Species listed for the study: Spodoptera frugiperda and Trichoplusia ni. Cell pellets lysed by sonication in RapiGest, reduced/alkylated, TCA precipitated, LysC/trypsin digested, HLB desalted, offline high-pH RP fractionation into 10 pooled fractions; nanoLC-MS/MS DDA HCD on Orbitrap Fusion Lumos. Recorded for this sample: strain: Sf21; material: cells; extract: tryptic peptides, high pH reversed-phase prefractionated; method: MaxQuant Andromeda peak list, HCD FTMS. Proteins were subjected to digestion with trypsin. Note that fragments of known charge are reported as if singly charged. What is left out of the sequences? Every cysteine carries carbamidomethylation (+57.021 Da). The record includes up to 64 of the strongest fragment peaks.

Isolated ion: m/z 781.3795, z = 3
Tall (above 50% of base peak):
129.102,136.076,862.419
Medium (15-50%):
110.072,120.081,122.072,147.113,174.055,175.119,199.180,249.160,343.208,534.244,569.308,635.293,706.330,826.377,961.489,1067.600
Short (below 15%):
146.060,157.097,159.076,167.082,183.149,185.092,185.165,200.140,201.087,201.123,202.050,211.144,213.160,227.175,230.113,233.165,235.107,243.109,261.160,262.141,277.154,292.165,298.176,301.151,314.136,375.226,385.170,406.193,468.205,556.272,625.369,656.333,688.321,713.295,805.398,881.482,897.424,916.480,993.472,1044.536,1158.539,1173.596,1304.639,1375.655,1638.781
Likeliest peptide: YIECFIAEQNLVGVATGAACR
Match confidence: 99%
Other possibilities: none in contention
Calculated mass: 2341.1195 Da | Error: -1.2 ppm | Matched intensity: 59% | Backbone bonds with an ion: 12 of 20 | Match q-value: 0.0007 | Observed mass: 2341.117 Da | Order not fixed by the main ion series: Y1-I2, C4-F5, E8-L11, G17-C20
Fragment ions:
* 175.12 = y1
* 534.24 = y5
* 635.29 = y6
* 706.33 = y7
* 805.40 = y8
* 862.42 = y9
* 961.49 = y10
* 277.15 = b2
* 406.19 = b3
* 713.30 = b5
* 826.38 = b6
* 897.42 = b7
* 688.32 = y7-18
* 249.16 = a2
* 129.10 = internal-VG-28
* 157.10 = internal-VG
* 159.08 = internal-TG
* 185.17 = internal-LV-28
* 201.09 = internal-AE
* 213.16 = internal-LV
* 230.11 = internal-ATG
* 233.17 = internal-FI-28
* 243.11 = internal-QN
* 261.16 = internal-FI
* 301.15 = internal-ATGA
* 120.08 = immonium F
* 136.08 = immonium Y